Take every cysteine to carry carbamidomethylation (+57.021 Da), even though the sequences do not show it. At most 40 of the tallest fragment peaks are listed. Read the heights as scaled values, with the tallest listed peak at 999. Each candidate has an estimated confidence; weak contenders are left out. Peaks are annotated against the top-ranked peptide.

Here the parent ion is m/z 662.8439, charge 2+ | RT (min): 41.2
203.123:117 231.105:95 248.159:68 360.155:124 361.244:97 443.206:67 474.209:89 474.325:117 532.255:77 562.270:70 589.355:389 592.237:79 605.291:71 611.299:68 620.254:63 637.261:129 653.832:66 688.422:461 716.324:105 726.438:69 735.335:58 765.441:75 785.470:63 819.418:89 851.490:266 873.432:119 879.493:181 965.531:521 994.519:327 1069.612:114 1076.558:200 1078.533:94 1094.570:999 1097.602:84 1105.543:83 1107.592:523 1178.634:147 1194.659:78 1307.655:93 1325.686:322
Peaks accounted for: {"248.16": "y2 +TK", "361.24": "y3 +L", "474.33": "y4 +I", "589.36": "y5 +D", "688.42": "y6 +V", "851.49": "y7 +Y", "965.53": "y8 +N", "1094.57": "y9 +E", "360.16": "b3 +MVE", "474.21": "b4 +N", "637.26": "b5 +Y", "1076.56": "y9-H2O", "203.12": "a2", "653.83": "p-H2O++"}
Top candidate: MVENYVDILTK, 99%
Molecular formula: C59H97N13O19S | Theoretical neutral mass: 1323.6744 Da | Intensity explained: 53% | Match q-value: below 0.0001 | Species: Flavobacterium johnsoniae

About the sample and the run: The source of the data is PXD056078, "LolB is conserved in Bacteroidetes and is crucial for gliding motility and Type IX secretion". Sample: Flavobacterium johnsoniae. Outer membrane fractions of Flavobacterium johnsoniae wild type and lolA1 or lolB1 deletion strains grown in rich CYE medium were compared by label-free proteomics. The aim was to see which outer membrane proteins and lipoproteins, especially gliding and Type IX secretion components, depend on LolA1 and LolB1. Protease used: trypsin. MS/MS acquired on timsTOF Pro.